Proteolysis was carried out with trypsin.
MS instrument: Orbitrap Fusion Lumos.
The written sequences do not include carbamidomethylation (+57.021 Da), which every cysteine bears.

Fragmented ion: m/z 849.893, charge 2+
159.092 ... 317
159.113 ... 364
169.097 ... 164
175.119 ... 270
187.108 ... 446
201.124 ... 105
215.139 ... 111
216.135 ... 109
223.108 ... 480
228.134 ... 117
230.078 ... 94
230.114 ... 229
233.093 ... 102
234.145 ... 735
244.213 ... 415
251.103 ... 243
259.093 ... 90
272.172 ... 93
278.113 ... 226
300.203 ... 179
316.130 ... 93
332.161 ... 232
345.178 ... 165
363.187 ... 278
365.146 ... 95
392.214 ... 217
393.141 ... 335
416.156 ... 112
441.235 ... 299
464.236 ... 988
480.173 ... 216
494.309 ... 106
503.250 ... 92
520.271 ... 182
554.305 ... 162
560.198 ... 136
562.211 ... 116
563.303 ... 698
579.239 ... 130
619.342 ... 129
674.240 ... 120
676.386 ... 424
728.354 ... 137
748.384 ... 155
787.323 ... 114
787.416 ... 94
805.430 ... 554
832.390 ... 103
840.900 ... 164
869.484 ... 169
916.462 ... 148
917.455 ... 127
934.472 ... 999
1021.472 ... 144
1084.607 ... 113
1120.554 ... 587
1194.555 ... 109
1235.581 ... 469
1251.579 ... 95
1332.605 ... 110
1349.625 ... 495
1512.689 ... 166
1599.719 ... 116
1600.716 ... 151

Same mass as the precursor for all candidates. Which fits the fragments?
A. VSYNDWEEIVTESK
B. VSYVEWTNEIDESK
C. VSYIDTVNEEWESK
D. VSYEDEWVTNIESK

It is A, VSYNDWEEIVTESK. A count of matched b and y ions gives 13 for A, 6 for B, 7 for C and 6 for D.

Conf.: highly likely, 90%
Peaks accounted for: y_2+ 234.145; y_3+ 363.187; y_4+ 464.236; y_5+ 563.303; y_6+ 676.386; y_7+ 805.430; y_8+ 934.472; y_9+ 1120.554; y_11+ 1349.625; y_12+ 1512.689; y_13+ 1599.719; b_2+ 187.108; b_5+ 579.239; y_2-H2O+ 216.135; y_3-H2O+ 345.178; y_7-H2O+ 787.416; y_8-H2O+ 916.462; y_8-NH3+ 917.455; y_11-NH3+ 1332.605; b_2-H2O+ 169.097; b_3-H2O+ 332.161; b_5-NH3+ 562.211; a_2+ 159.113; prec-H2O++ 840.900; internal-VT 201.124; internal-SY-CO 223.108; internal-ND 230.078; internal-SY-H2O 233.093; internal-SY 251.103; internal-EE 259.093; internal-YN 278.113; internal-WE 316.130; internal-SYN 365.146; internal-YND 393.141; internal-NDW 416.156; internal-SYND 480.173; internal-DWEE 560.198; immonium W 159.092; y_13+ isotope 1600.716